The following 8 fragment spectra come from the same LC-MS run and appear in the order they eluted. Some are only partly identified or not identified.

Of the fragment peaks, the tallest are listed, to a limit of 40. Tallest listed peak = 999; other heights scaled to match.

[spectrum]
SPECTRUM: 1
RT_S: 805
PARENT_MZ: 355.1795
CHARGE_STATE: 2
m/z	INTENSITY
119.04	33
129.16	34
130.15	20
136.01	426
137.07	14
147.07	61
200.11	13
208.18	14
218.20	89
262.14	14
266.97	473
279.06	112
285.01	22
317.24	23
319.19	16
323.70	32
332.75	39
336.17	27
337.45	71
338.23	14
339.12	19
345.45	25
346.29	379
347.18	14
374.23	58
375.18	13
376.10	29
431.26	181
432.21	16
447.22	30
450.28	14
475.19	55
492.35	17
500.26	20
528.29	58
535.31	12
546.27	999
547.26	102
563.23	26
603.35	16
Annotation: y1-H2O = 129.16, y1 = 147.07, y2 = 218.20, b2 = 279.06, y3 = 317.24, b3 = 336.17, precursor-H2O^2+ = 346.29, y4 = 374.23, b4-NH3 = 376.10, y5 = 431.26, y5 iso1 = 432.21, b5-NH3 = 475.19, y6-H2O = 528.29, y6 = 546.27, y6 iso1 = 547.26, b6 = 563.23
Proposed peptide: YN[Deamidated]GGVAK
ID confidence: 99%
Other candidates: none in contention
Modifications: deamidation on N2 | Formula: C31H48N8O11 | Organism: Clostridioides difficile

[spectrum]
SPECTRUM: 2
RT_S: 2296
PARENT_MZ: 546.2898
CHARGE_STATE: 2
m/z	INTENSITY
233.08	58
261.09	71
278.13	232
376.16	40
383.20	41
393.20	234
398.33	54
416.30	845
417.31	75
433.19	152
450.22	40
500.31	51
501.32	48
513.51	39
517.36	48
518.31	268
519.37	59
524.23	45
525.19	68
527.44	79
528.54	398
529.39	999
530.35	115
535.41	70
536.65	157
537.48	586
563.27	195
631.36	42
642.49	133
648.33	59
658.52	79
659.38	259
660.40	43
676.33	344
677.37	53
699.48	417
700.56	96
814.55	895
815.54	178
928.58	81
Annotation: b2-NH3 = 261.09, b2 = 278.13, b3-NH3 = 376.16, b3 = 393.20, y4-H2O = 398.33, y4 = 416.30, y4 iso1 = 417.31, b4-NH3 = 433.19, b4 = 450.22, y5 = 529.39, y5 iso1 = 530.35, precursor-H2O^2+ = 537.48, b5 = 563.27, y6 = 642.49, a6 = 648.33, b6-H2O = 658.52, b6-NH3 = 659.38, b6-NH3 iso1 = 660.40, b6 = 676.33, b6 iso1 = 677.37, y7 = 699.48, y7 iso1 = 700.56, y8 = 814.55, y8 iso1 = 815.54, y9 = 928.58
Proposed peptide: YNN[Deamidated]GIIPTAK
ID confidence: 99%
Other candidates: none in contention
Modifications: deamidation on N3 | Formula: C49H78N12O16 | Organism: Clostridioides difficile

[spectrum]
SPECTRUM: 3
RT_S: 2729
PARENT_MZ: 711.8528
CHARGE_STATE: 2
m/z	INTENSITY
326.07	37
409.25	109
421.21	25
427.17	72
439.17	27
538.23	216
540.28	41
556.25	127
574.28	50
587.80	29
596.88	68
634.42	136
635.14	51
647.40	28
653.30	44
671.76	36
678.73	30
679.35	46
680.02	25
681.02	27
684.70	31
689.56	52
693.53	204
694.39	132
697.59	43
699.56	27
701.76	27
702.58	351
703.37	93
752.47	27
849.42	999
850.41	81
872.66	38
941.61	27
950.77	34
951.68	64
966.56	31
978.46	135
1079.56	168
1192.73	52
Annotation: b3-H2O = 326.07, y3-H2O = 421.21, b4-H2O = 427.17, y3 = 439.17, y4 = 538.23, y9^2+ = 540.28, b5-H2O = 556.25, b5 = 574.28, y10-H2O^2+ = 587.80, y10^2+ = 596.88, y11^2+ = 647.40, precursor-H2O^2+ = 702.58, y7 = 849.42, y7 iso1 = 850.41, b9-H2O = 966.56, y8 = 978.46, y9 = 1079.56, y10 = 1192.73
Proposed peptide: ETITQ[Deamidated]PVDVEYK
ID confidence: 99%
Other candidates: none in contention
Modifications: deamidation on Q5 | Formula: C63H99N13O24 | Organism: Clostridioides difficile

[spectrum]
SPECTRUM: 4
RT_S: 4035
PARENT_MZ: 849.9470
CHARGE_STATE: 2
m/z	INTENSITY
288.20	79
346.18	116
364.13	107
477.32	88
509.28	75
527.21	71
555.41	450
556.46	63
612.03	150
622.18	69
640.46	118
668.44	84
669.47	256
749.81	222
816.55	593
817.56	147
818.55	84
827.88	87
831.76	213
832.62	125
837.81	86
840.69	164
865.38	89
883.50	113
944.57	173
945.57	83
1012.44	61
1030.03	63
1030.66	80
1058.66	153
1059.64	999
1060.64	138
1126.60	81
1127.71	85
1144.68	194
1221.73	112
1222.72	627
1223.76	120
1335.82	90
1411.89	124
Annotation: y2 = 288.20, b3-H2O = 346.18, b3 = 364.13, b4 = 477.32, y5 = 555.41, y5 iso1 = 556.46, y10^2+ = 612.03, b5 = 640.46, y11^2+ = 668.44, y6 = 669.47, y7 = 816.55, y7 iso1 = 817.56, b7 = 883.50, y8 = 944.57, y8 iso1 = 945.57, b8-H2O = 1012.44, b8 = 1030.66, y9 = 1059.64, y9 iso1 = 1060.64, b9-H2O = 1126.60, b9 = 1144.68, y10 = 1222.72, y10 iso1 = 1223.76, y11 = 1335.82, b12 = 1411.89
Proposed peptide: ISYLYN[Deamidated]QFNPAVLR
ID confidence: 85%
Other candidates: ISYLYNQ[Deamidated]FNPAVLR - 10%
The site of the modification is ambiguous.
Modifications: deamidation on N6 | Formula: C80H119N19O22 | Organism: Clostridioides difficile

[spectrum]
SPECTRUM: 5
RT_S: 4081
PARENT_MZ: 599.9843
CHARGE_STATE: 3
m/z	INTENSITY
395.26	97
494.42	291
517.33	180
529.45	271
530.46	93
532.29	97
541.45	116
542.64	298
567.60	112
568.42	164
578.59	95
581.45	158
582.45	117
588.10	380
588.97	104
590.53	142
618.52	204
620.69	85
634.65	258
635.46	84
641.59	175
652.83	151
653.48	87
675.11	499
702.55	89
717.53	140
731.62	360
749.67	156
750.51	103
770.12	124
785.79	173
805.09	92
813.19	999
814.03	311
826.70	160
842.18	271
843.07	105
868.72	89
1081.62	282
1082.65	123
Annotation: b4 = 395.26, b5 = 494.42, y5 = 517.33, b10^2+ = 541.45, a6 = 581.45, b12^2+ = 641.59, y12^2+ = 652.83, y13^2+ = 702.55, y7 = 717.53, b15^2+ = 770.12, b16^2+ = 826.70, b10 = 1081.62, b10 iso1 = 1082.65
Proposed peptide: APIIVN[Deamidated]GWNDLSADAIK
ID confidence: 50%
Other candidates: APIIVNGWN[Deamidated]DLSADAIK - 20%
The site of the modification is ambiguous.

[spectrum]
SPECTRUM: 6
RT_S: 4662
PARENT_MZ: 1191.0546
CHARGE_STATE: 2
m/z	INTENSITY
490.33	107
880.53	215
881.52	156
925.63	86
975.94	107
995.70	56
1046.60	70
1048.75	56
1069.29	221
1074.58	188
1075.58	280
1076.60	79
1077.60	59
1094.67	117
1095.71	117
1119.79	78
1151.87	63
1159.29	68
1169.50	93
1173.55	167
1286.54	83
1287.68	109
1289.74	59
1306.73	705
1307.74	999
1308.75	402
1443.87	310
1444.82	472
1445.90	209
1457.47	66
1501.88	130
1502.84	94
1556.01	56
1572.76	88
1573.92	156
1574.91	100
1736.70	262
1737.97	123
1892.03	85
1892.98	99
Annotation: no assignments
Proposed peptide: no reliable match

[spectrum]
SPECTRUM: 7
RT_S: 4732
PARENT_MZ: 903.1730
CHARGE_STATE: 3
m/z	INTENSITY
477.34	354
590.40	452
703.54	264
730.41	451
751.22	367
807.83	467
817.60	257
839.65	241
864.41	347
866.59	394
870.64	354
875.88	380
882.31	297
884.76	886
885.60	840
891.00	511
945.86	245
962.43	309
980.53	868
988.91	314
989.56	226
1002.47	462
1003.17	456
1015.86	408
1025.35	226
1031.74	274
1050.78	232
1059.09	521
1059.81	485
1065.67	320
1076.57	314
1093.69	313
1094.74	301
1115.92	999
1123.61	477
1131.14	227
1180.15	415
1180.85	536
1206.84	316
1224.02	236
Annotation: y4 = 477.34, y5 = 590.40, y6 = 703.54, b7 = 730.41, b14^2+ = 751.22, b15^2+ = 807.83, b8 = 817.60, b16^2+ = 864.41, y7 = 866.59, y16^2+ = 945.86, y8 = 980.53, b18^2+ = 1002.47, b10 = 1031.74, b19^2+ = 1059.09, y9 = 1093.69, b20^2+ = 1115.92, b21^2+ = 1180.15, y10 = 1206.84, y22^2+ = 1224.02
Proposed peptide: IFVAEVASTLNELLLINYLLENSK at M+1
ID confidence: 85%
Other candidates: none in contention
Modifications: none | Formula: C125H204N28O38 | Organism: Clostridioides difficile

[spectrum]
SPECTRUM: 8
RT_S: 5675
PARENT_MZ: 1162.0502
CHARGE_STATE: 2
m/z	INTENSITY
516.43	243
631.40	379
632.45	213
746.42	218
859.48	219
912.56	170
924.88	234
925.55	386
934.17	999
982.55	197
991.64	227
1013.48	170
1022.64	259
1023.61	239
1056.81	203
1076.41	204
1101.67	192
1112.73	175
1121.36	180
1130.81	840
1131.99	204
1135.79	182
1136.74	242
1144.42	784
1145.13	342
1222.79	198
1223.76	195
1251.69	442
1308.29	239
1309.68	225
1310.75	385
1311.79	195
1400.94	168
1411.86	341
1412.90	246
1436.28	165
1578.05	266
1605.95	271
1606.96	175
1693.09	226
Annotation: no assignments
Proposed peptide: no peptide assigned

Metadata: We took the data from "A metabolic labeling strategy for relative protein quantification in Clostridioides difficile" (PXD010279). Sample source (organism): Clostridioides difficile 630. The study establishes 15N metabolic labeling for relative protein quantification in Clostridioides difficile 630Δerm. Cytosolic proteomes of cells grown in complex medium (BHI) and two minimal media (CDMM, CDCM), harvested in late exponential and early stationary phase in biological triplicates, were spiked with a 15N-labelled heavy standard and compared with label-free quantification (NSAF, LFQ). Recorded for this sample: strain: 630Δerm; material: cells; extract: cytosolic protein fraction; medium: brain heart infusion (BHI) complex medium; time: late exponential phase; internal standard: 15N-labelled cells grown on 15N-CDCM. Proteolysis was carried out with trypsin. Mass spectrometer LTQ Orbitrap Velos, fragmentation CID. Low-resolution MS/MS; allow 0.5 m/z on fragment masses.